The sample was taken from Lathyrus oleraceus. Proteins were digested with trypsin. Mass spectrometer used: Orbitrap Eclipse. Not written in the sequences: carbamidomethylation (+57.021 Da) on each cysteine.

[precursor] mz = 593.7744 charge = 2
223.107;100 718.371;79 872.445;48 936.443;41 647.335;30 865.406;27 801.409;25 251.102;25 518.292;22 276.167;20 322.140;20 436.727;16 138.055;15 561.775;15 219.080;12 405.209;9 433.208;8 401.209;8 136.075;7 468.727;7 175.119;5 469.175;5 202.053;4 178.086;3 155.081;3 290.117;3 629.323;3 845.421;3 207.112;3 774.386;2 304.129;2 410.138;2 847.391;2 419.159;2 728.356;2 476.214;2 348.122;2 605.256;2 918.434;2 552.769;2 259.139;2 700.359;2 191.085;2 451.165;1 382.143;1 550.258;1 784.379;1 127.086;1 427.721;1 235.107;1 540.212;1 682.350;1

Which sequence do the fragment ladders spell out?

Charge 2+ and m/z 593.7744 put the neutral mass of the precursor at 1185.534 Da.

y series (read from the C-terminus; start 19.018, water plus a proton):
y1 175.119: +156.101 = R
y2 276.167: +101.048 = T
y3 405.209: +129.042 = E
y4 518.292: +113.083 = L/I
y5 647.335: +129.043 = E
y6 718.371: +71.036 = A
y7 865.406: +147.035 = M(+15.99)
y8 936.443: +71.037 = A
What is left from the last y ion to MH+: 250.10 = tentatively S + Y, order unknown

b ions: N-terminus first, starting mass one proton (1.007):
b2 251.102: +250.095 = tentatively S + Y, order unknown
b3 322.140: +71.038 = A
b4 469.175: +147.035 = M(+15.99)
b5 540.212: +71.037 = A

Partial sequence: {250.095}AM[+15.9949]AELETR. Read L as L or I.

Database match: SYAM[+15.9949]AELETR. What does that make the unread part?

SY weighs 250.095, for the gap of 250.095.
Peptide mass: 1185.534 Da (calculated).

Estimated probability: 0.99
Peak identities: 223.107 = a2, 718.371 = y6, 872.445 = y8-64, 936.443 = y8, 647.335 = y5, 865.406 = y7, 801.409 = y7-64, 251.102 = b2, 518.292 = y4, 276.167 = y2, 322.140 = b3, 436.727 = y8-64^2, 561.775 = precursor-64^2, 219.080 = int(AM[+15.9949]), 405.209 = y3, 433.208 = y7^2, 401.209 = y7-64^2, 136.075 = Imm-Y, 468.727 = y8^2, 175.119 = y1, 469.175 = b4, 290.117 = int(AM[+15.9949]A), 629.323 = y5-18, 207.112 = int(YA-28), 304.129 = b3-18, 847.391 = y7-18, 419.159 = int(AM[+15.9949]AE), 476.214 = b5-64, 348.122 = int(M[+15.9949]AE), 605.256 = b6-64, 918.434 = y8-18, 259.139 = y2-17, 700.359 = y6-18, 191.085 = int(AM[+15.9949]-28), 451.165 = b4-18, 382.143 = int(YAM[+15.9949]), 550.258 = y9^2, 235.107 = int(YA), 540.212 = b5